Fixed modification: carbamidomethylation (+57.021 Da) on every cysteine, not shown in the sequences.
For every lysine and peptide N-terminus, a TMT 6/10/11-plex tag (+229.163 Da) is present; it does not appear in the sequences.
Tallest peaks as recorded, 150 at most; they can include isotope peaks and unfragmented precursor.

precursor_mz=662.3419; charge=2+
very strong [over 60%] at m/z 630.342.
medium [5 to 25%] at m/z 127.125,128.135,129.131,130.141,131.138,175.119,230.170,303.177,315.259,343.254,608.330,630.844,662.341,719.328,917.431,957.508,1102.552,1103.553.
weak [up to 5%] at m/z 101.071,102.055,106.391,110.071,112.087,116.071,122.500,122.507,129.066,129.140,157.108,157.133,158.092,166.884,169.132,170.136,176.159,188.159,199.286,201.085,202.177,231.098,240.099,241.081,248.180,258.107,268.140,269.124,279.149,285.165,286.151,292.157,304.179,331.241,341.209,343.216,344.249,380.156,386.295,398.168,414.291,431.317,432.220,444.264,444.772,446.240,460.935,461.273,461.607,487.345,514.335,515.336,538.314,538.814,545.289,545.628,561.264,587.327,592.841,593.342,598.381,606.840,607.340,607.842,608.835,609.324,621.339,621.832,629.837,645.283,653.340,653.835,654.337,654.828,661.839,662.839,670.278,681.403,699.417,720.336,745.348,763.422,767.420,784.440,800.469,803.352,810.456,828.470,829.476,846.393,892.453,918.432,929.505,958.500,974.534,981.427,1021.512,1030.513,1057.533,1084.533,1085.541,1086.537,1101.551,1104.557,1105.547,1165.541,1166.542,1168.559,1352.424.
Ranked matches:
* LATM[Oxidation]TEEQR - 99%
Modified residues: oxidation on M4; Monoisotopic mass: 1322.6703 Da; Precursor mass error: -0.8 ppm; Cleavages seen: 7 of 8; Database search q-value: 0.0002; Species: Gallus gallus
Peak annotations: 101.071 -> immonium Q, 102.055 -> immonium E, 112.087 -> immonium R-NH3, 127.125 -> reporter ion, 128.135 -> reporter ion, 129.131 -> reporter ion, 129.140 -> reporter ion, 130.141 -> reporter ion, 131.138 -> reporter ion, 157.108 -> y1-H2O, 158.092 -> y1-NH3, 175.119 -> y1, 230.170 -> cleaved tag, 285.165 -> y2-H2O, 286.151 -> y2-NH3, 303.177 -> y2, 304.179 -> y2 isotope, 315.259 -> a1, 343.254 -> b1, 386.295 -> a2, 414.291 -> b2, 432.220 -> y3, 487.345 -> a3, 515.336 -> b3, 561.264 -> y4, 630.342 -> precursor-CH4SO++, 630.844 -> precursor-CH4SO++ isotope, 645.283 -> y5-NH3, 653.340 -> precursor-H2O++, 662.341 -> precursor++, 662.839 -> precursor++ isotope, 745.348 -> y6-CH4SO, 763.422 -> b5, 828.470 -> b6-CH4SO, 829.476 -> b6-CH4SO isotope, 846.393 -> y7-CH4SO, 917.431 -> y8-CH4SO, 918.432 -> y8-CH4SO isotope, 957.508 -> b7-CH4SO, 981.427 -> y8, 1021.512 -> b7

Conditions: Sample origin: Gallus gallus. Recorded for this sample: strain: specific-pathogen-free chicken; material: bursa of Fabricius; fraction: 5. Digestion protease: trypsin. Fragment spectra were generated by HCD and measured on Q Exactive Plus.